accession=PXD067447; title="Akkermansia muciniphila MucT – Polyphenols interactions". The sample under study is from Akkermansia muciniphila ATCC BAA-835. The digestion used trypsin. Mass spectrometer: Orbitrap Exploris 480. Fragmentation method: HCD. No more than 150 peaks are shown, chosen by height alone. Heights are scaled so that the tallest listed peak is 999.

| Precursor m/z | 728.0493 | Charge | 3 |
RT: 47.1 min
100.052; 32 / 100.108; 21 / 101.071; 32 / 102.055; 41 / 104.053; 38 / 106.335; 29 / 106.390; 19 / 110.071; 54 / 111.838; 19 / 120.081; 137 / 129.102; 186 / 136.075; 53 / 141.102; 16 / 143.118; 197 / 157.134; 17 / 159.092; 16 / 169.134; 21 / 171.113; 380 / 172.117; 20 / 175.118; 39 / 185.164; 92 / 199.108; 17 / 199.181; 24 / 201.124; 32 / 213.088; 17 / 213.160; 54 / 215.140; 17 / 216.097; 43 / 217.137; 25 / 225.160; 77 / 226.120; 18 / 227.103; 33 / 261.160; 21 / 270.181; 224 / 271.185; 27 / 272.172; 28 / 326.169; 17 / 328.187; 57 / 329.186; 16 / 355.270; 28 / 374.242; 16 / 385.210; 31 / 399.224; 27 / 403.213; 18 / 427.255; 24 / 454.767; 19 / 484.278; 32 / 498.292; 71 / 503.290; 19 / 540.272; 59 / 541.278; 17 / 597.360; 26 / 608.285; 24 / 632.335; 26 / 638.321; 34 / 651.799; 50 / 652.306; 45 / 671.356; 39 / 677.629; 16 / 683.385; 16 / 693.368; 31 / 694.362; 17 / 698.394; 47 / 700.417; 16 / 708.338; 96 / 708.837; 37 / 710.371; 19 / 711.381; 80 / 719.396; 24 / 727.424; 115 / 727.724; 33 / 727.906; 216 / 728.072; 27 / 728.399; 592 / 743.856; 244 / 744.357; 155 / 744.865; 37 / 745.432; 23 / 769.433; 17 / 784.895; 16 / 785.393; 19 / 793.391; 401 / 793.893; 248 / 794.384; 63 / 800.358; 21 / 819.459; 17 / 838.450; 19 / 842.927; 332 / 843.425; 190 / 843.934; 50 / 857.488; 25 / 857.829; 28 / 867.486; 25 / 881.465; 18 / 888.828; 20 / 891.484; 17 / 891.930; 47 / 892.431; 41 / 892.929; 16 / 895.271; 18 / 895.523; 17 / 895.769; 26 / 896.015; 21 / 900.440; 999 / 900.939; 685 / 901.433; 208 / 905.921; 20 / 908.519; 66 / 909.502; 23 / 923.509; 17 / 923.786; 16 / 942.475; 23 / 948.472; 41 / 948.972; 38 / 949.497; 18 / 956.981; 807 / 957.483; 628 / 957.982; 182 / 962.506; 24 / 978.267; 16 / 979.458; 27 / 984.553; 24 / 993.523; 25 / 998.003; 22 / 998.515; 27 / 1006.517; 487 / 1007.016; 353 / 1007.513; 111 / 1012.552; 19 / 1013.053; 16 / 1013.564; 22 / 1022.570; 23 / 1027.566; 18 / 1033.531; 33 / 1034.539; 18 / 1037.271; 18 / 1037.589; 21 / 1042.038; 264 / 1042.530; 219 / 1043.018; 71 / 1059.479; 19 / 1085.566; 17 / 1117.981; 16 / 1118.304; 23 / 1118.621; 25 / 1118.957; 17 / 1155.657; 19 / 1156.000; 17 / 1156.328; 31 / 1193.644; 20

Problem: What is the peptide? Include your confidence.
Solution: VAVIDVVALSRQMMEHMPR
Estimated confidence: 99%
Other candidates: none close

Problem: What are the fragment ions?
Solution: Q immonium at 101.071 | E immonium at 102.055 | M immonium at 104.053 | H immonium at 110.071 | a2 at 143.118 | b2 at 171.113 | b2 isotope at 172.117 | y1 at 175.118 | int(VI-CO) at 185.164 | int(LS) at 201.124 | int(VI) at 213.160 | b3 at 270.181 | b3 isotope at 271.185 | y2 at 272.172 | int(VID) at 328.187 | int(DVVA) at 385.210 | int(AVID) at 399.224 | y3 at 403.213 | int(VIDV) at 427.255 | b5 at 498.292 | y4 at 540.272 | y4 isotope at 541.278 | b6 at 597.360 | y9++ at 608.285 | y16+++ at 638.321 | y10++ at 651.799 | y10++ isotope at 652.306 | b13-NH3++ at 683.385 | y11++ at 708.338 | y11++ isotope at 708.837 | y12++ at 743.856 | y12++ isotope at 744.357 | y13++ at 793.391 | y13++ isotope at 793.893 | y6 at 800.358 | y14++ at 842.927 | y14++ isotope at 843.425 | y14++ 2nd isotope at 843.934 | b16-H2O++ at 881.465 | y15-NH3++ at 891.930 | y15-NH3++ isotope at 892.431 | y15-NH3++ 2nd isotope at 892.929 | y15++ at 900.440 | y15++ isotope at 900.939 | y15++ 2nd isotope at 901.433 | y16-NH3++ at 948.472 | y16-NH3++ isotope at 948.972 | y16++ at 956.981 | y16++ isotope at 957.483 | y16++ 2nd isotope at 957.982 | y17-NH3++ at 998.003 | y17++ at 1006.517 | y17++ isotope at 1007.016 | y17++ 2nd isotope at 1007.513 | y18-NH3++ at 1033.531 | y18++ at 1042.038